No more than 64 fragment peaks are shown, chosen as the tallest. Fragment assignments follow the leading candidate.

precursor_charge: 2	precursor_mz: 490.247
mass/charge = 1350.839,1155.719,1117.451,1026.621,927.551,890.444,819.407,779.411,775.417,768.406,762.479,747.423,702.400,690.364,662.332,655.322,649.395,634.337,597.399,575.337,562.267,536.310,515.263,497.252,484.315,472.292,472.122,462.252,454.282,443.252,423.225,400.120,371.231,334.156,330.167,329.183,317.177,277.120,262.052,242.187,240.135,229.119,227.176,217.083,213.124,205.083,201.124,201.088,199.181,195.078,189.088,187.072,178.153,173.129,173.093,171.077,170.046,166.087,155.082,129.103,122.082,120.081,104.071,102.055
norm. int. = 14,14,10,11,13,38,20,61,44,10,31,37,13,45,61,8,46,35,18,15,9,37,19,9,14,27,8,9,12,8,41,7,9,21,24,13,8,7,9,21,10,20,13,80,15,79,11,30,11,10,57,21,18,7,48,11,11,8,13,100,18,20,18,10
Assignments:
205.083 y2 +DA
779.411 y6
201.088 b2 +AE
329.183 b3 +K
515.263 b4 +W
662.332 b5 +F
775.417 b6 +L
890.444 b7 +D
187.072 y2-H2O
497.252 b4-H2O
173.093 a2
634.337 a5
747.423 a6
462.252 internal KWF
562.267 internal WFLD
575.337 internal KWFL
102.055 imm. E
120.081 imm. F
Candidate peptides: {"AEKWFLDA": "very strong"}
Mods: none
Elemental formula: C47H66N10O13
Intensity explained: 37%
Backbone bonds with an ion: 6 of 7

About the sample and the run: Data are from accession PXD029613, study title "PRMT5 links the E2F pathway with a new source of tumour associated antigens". The sample comes from Homo sapiens. Recorded for this sample: strain: HCT116; material: colon cancer cells. There was no protease digestion in this experiment. Instrument | Orbitrap Fusion Lumos.